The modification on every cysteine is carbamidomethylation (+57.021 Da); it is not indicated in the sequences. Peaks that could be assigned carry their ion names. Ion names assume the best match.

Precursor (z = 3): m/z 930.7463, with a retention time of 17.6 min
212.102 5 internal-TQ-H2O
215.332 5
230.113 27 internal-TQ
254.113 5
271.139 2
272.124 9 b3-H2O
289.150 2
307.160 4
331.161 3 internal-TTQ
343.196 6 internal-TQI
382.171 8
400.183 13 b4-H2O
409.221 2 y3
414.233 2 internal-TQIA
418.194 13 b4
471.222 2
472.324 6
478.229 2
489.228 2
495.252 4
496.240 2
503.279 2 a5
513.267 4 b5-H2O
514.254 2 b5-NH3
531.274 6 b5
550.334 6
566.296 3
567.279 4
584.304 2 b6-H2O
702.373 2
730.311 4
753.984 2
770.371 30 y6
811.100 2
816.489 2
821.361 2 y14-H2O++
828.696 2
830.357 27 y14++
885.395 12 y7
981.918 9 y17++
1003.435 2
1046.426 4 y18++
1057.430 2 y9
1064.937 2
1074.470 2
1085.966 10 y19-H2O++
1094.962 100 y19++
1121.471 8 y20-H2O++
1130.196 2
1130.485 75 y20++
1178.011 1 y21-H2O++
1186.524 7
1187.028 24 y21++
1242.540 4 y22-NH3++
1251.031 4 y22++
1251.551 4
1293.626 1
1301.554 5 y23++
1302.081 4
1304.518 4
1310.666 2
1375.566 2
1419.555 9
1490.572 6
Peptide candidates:
* STTQIAPETSDTRTDEGDDHSHYAR	99%
Calculated mass: 2789.2125 Da
Precursor mass error: +1.6 ppm
Share of listed intensity explained: 78%
Bonds covered: 12 of 24
Protein match: DUF3039 domain-containing protein (FRAAL0909, Q0RS90)
Position in protein: 2-26
Protein's organism: Frankia alni
Neutral mass: 2789.217 Da
Order not fixed by the main ion series: S1-T2, T9-D11, T12-E16, G17-D18, H20-H22, Y23-R25

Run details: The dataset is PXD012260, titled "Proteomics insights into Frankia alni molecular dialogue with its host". The sample under study is from Frankia alni ACN14a. The sample: strain: ACN14a. Proteolysis was carried out with trypsin. These spectra were measured on Q Exactive.